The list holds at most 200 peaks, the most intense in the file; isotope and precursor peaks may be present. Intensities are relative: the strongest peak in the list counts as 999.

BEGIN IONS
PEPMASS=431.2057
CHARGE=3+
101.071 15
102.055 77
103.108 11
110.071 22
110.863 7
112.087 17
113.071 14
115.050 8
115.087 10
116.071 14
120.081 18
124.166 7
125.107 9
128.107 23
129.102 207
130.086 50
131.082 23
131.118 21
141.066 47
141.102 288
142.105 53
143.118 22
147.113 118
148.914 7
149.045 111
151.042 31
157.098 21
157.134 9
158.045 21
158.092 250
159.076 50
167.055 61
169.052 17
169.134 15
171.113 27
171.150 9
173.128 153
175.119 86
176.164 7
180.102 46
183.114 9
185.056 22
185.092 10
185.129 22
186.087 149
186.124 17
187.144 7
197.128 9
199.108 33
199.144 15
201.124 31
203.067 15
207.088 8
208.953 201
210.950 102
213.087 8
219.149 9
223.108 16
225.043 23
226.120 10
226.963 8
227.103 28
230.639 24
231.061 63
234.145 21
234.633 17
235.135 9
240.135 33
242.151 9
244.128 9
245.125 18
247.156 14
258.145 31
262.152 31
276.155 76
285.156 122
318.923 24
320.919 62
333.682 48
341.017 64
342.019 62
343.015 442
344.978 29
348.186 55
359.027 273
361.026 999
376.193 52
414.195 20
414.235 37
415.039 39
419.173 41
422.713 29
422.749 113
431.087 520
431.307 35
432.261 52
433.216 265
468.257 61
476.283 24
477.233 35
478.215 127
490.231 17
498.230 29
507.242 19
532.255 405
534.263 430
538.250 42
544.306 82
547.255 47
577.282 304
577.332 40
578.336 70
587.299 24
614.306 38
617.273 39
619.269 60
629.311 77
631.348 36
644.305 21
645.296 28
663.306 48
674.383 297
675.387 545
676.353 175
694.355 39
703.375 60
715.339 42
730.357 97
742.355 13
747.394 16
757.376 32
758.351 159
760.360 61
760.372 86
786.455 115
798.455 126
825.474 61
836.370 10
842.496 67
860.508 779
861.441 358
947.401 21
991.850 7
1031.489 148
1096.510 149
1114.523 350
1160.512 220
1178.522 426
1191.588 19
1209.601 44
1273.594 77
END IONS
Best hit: IM[+15.9949]RDPETGNSR [0.99]
Mods: oxidation on M2 | Elemental formula: C50H86N18O20S | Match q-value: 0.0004 | Measured neutral mass: 1290.595 Da | Order not fixed by the main ion series: R3-D4
Fragment annotation:
imm. E	102.055
imm. R-NH3	112.087
y1-NH3	158.092
y1	175.119
b2-CH4SO	197.128
y2-NH3	245.125
y2	262.152
y3	376.193
internal-M[+15.9949]RD	419.173
y4	433.216
b4-CH4SO	468.257
internal-RDPE	498.230
y9-H2O^2	507.242
b4	532.255
y5	534.263
b5	629.311
y6-H2O	645.296
y6	663.306
b6-CH4SO	694.355
a6	730.357
y7-H2O	742.355
b6	758.351
y7	760.360
y9	1031.489
y10-CH4SO	1114.523
y10-H2O	1160.512
y10	1178.522

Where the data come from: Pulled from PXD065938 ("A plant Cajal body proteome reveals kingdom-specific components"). The biological source of the sample is Nicotiana benthamiana. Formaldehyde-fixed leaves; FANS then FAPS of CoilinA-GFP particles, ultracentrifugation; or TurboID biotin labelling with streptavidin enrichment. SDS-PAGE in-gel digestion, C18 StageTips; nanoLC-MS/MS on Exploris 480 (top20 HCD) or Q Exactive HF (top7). Sample conditions: material: leaf nuclear fractions and isolated Cajal bodies; extract: fluorescence-activated sorted nuclei and particles, crosslink reversed; method: label-free, Orbitrap Exploris 480, top20 HCD; pooled peak list. Proteins were subjected to digestion with trypsin. Fragment peaks have been charge-reduced to 1+ wherever their charge could be determined.